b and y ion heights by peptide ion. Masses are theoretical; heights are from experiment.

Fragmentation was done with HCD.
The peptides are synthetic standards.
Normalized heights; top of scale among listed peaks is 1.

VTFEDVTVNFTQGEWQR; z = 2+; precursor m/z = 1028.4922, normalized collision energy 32
-----
1165.538(1.000) y9
1365.655(0.940) y11
1264.607(0.560) y10
675.321(0.420) y5
904.427(0.380) y7
1051.496(0.330) y8
489.257(0.260) y3
1579.750(0.260) y13
592.261(0.240) b5
1464.723(0.200) y12
175.119(0.190) y1
201.123(0.160) b2
803.379(0.150) y6
1708.792(0.120) y14
477.234(0.050) b4
303.178(0.040) y2
-----

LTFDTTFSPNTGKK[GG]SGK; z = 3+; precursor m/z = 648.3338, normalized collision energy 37
-----
1030.564(1.000) y9
515.786(0.530) y9++
1117.596(0.470) y10
215.139(0.310) b2
533.304(0.300) y4
559.302(0.290) y10++
819.468(0.260) y7
718.421(0.250) y6
291.166(0.180) y3
933.511(0.170) y8
1264.664(0.160) y11
147.113(0.130) y1
204.134(0.120) y2
661.399(0.100) y5
683.360(0.090) y12++
632.836(0.080) y11++
791.397(0.070) y14++
1365.712(0.070) y12
733.884(0.060) y13++
-----

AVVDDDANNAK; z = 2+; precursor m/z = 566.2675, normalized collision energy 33
-----
862.354(1.000) y8
961.422(0.790) y9
171.113(0.710) b2
747.327(0.400) y7
632.300(0.200) y6
517.273(0.190) y5
147.113(0.160) y1
446.236(0.140) y4
332.193(0.100) y3
218.150(0.050) y2
270.181(0.050) b3
481.215(0.030) y9++
1060.491(0.010) y10
-----

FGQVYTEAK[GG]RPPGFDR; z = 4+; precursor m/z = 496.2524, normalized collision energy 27
-----
694.357(1.000) y11++
775.889(0.850) y12++
579.312(0.830) y9++
643.834(0.770) y10++
825.423(0.370) y13++
333.156(0.300) b3
543.794(0.300) y8++
432.224(0.220) b4
205.097(0.190) b2
422.725(0.160) y7++
517.595(0.160) y12+++
612.311(0.160) y15+++
463.241(0.130) y11+++
175.119(0.120) y1
595.287(0.110) b5
688.341(0.100) y6
386.544(0.090) y9+++
550.618(0.090) y13+++
496.925(0.060) b12+++
591.289(0.060) y5
593.304(0.060) y14+++
696.335(0.050) b6
437.214(0.030) y3
344.674(0.020) y6++
494.236(0.020) y4
362.865(0.010) y8+++
429.558(0.010) y10+++
-----

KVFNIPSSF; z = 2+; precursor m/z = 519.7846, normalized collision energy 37
-----
166.086(1.000) y1
602.366(0.520) b5
253.118(0.510) y2
437.203(0.420) y4
489.282(0.130) b4
340.150(0.090) y3
786.451(0.060) b7
375.239(0.050) b3
228.171(0.040) b2
873.483(0.040) b8
550.287(0.030) y5
699.419(0.030) b6
-----

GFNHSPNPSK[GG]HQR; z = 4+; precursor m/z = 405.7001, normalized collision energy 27
-----
433.733(1.000) y6++
472.568(0.230) y11+++
440.236(0.140) y3
543.231(0.120) b5
582.797(0.120) y9++
539.281(0.100) y8++
769.406(0.100) y5
289.491(0.090) y6+++
303.178(0.080) y2
385.207(0.070) y5++
682.374(0.070) y4
434.553(0.060) y10+++
205.097(0.050) b2
490.755(0.050) y7++
866.459(0.050) y6
175.119(0.040) y1
320.646(0.030) b6++
359.856(0.030) y8+++
521.591(0.030) y12+++
754.327(0.030) b7
220.622(0.020) y3++
341.691(0.020) y4++
377.667(0.020) b7++
456.199(0.020) b4
-----

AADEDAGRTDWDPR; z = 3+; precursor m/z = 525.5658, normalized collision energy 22
-----
272.172(1.000) y2
716.808(0.830) y12++
143.081(0.290) b2
594.773(0.190) y10++
659.295(0.170) y11++
652.263(0.160) b12++
752.327(0.130) y13++
258.108(0.120) b3
537.260(0.080) y9++
501.741(0.050) y8++
387.151(0.040) b4
175.119(0.020) y1
502.178(0.020) b5
573.278(0.020) y4
473.230(0.010) y7++
786.338(0.010) b8
1002.412(0.010) b10
-----

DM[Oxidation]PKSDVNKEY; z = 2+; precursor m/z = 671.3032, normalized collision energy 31
-----
580.766(1.000) b10++
540.272(0.840) y9++
263.070(0.800) b2
1079.537(0.630) y9
903.388(0.370) b8
439.219(0.320) y3
690.276(0.230) b6
854.389(0.230) y7
789.345(0.210) b7
1031.483(0.190) b9
613.790(0.150) y10++
182.081(0.140) y1
553.262(0.130) y4
311.124(0.110) y2
516.245(0.090) b9++
575.249(0.080) b5
652.330(0.080) y5
982.484(0.080) y8
491.746(0.070) y8++
488.217(0.030) b4
-----

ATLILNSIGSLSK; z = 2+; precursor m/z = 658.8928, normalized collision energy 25
-----
918.525(1.000) y9
805.441(0.670) y8
399.260(0.400) b4
286.176(0.350) b3
1031.609(0.340) y10
491.282(0.200) y5
691.398(0.190) y7
572.850(0.140) y11++
173.092(0.100) b2
512.344(0.100) b5
604.366(0.100) y6
1144.694(0.100) y11
234.145(0.090) y2
434.261(0.080) y4
347.229(0.040) y3
516.308(0.040) y10++
147.113(0.030) y1
459.766(0.020) y9++
623.374(0.020) y12++
626.387(0.020) b6
713.419(0.020) b7
-----

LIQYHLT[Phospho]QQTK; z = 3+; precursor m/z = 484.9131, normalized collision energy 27
-----
670.324(1.000) y10++
613.782(0.910) y9++
468.221(0.390) y7++
549.753(0.390) y8++
227.175(0.360) b2
147.113(0.190) y1
248.160(0.150) y2
935.435(0.140) y7
504.278(0.130) y4
798.376(0.100) y6
376.219(0.090) y3
685.292(0.090) y5
355.234(0.080) b3
655.356(0.080) b5
1098.498(0.070) y8
-----